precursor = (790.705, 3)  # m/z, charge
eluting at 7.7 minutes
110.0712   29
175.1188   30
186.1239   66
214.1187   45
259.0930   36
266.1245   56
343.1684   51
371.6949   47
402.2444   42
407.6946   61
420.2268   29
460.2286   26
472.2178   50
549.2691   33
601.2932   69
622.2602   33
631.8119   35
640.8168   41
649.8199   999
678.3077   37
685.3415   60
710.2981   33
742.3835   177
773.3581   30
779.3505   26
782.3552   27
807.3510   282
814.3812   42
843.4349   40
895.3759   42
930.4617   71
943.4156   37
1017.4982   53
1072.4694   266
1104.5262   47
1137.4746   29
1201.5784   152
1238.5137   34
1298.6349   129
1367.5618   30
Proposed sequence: HQPPPQEEEPPSSSTPQDVQR, probability 99%
PTMs: none | Chemical formula: C99H152N30O38 | Cleavages seen: 14 of 20 | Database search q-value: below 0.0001 | Order not shown by the fragments: H1-Q2, P5-Q6, P16-D18, V19-Q20
Peak identities: 110.0712: immonium H | 175.1188: y1 | 259.0930: internal EE | 266.1245: b2 | 371.6949: y6++ | 402.2444: y3 | 407.6946: b7++ | 420.2268: internal QPPP | 460.2286: b4 | 472.2178: b8++ | 549.2691: internal PPPQE | 601.2932: y11++ | 640.8168: y12-H2O++ | 649.8199: y12++ | 678.3077: internal PPPQEE | 685.3415: b6 | 710.2981: internal PPQEEE | 742.3835: y6 | 814.3812: b7 | 843.4349: y7 | 930.4617: y8 | 1017.4982: y9 | 1072.4694: b9 | 1104.5262: y10 | 1201.5784: y11 | 1298.6349: y12

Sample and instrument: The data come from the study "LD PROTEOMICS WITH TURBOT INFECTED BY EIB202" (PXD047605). The sample was sourced from Scophthalmus maximus. Recorded for this sample: material: liver lipid droplets; time: 48 hours post-injection; treatment: PBS injection (control). Digest: trypsin. MS instrument: Q Exactive HF | fragmentation: HCD.